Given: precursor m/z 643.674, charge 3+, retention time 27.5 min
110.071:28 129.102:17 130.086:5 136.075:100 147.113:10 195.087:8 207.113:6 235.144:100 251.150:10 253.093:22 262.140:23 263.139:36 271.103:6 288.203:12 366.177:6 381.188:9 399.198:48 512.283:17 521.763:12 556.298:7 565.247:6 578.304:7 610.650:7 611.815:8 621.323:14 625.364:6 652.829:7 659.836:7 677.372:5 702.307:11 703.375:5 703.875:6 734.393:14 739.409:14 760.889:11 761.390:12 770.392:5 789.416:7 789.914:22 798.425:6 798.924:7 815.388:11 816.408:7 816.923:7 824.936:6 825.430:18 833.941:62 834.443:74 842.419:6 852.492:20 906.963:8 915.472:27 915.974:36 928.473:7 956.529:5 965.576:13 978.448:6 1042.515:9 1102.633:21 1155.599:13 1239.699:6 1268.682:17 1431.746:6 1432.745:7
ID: VYAQNNHHLLNIIHDK
Match confidence: 99%
Modified residues: none; Calculated monoisotopic mass: 1928.0017 Da; Matched intensity: 78%; Backbone bonds with an ion: 15 of 15; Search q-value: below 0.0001; Observed mass: 1928.000 Da; Order not fixed by the main ion series: none
Assignments: Imm-H 110.07 | y1-H2O 129.10 | y1-NH3 130.09 | Imm-Y 136.08 | y1 147.11 | a2 235.14 | int HL 251.15 | int HD 253.09 | y2 262.14 | b2 263.14 | int IHD 366.18 | y3-H2O 381.19 | y3 399.20 | y4 512.28 | y14+++ 556.30 | y15+++ 610.65 | y5 625.36 | b11++ 652.83 | y11++ 677.37 | y12++ 734.39 | y6 739.41 | y13-H2O++ 789.42 | y13-NH3++ 789.91 | y13++ 798.43 | y13++ M+1 798.92 | y14-H2O++ 824.94 | b14-H2O++ 825.43 | y14++ 833.94 | b14++ 834.44 | y7 852.49 | y15-NH3++ 906.96 | y15++ 915.47 | y15++ M+1 915.97 | y8 965.58 | y9 1102.63 | y10 1239.70

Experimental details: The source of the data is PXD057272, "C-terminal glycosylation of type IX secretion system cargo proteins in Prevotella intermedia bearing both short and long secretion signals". Sampled organism(s): Prevotella intermedia ATCC 25611 = DSM 20706. Sample details: strain: ATCC 25611; medium: brain-heart infusion and tryptic soy broth with hemin, vitamin K and cysteine; time: 24 h growth. The protein sample was treated with trypsin for digestion. Spectra from Orbitrap Fusion Lumos.